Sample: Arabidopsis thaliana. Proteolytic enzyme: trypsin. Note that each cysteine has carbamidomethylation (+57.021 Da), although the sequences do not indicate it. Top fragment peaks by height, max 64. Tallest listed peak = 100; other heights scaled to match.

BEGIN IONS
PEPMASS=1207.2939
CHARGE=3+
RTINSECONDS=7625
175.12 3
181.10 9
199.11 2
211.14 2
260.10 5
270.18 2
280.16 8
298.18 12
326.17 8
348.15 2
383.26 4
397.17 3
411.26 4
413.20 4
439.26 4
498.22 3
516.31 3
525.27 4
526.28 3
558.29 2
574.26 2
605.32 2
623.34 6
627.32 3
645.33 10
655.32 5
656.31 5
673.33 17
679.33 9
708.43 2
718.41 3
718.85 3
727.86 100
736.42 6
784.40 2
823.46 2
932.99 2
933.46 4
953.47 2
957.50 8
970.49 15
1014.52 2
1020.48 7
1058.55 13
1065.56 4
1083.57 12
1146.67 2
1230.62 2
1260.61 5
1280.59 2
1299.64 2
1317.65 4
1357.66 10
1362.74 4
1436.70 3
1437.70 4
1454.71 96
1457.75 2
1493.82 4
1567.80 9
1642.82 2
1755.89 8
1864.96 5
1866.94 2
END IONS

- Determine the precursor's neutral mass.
  Applying (m/z − 1.00728) × 3 yields 3618.860 Da.

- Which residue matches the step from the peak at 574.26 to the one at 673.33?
  The two peaks differ by 99.07; this matches valine (V), residue mass 99.07.

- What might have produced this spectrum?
  1) MQIGSGVPYSPLSPLDIPTVIPPSDTPQSEVLER: 99%

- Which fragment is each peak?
  175.12 (y1), 181.10 (int PT-18), 199.11 (int PT), 211.14 (int PL), 260.10 (b2), 280.16 (int SPL-18), 298.18 (int SPL), 326.17 (int PLD), 348.15 (int PYS), 397.17 (int PPSD), 411.26 (int LSPL), 413.20 (int SPLD), 439.26 (int PLDI), 498.22 (int PPSDT), 516.31 (y4), 558.29 (int PYSPL), 574.26 (b6), 623.34 (int PLSPLD), 655.32 (b7-18), 656.31 (b7-17), 673.33 (b7), 679.33 (y12^2+), 718.85 (y13-18^2+), 727.86 (y13^2+), 784.40 (y14^2+), 932.99 (y17^2+), 933.46 (b9), 957.50 (y8), 1020.48 (b10), 1058.55 (y9), 1230.62 (b12), 1260.61 (y11), 1299.64 (b13-18), 1317.65 (b13), 1357.66 (y12), 1436.70 (y13-18), 1437.70 (y13-17), 1454.71 (y13), 1567.80 (y14), 1642.82 (b16), 1755.89 (b17), 1864.96 (y17)

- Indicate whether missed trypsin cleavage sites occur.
  The peptide contains none.

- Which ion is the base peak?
  The signal at m/z 727.86 corresponds to y13^2+, namely the last 13 residues (PPSDTPQSEVLER), charge 2+.

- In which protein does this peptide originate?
  SUPPRESSOR-OF-WHITE-APRICOT/SURP RNA-binding domain containing protein 1 (SWAP1, O49570), residues 506 to 539.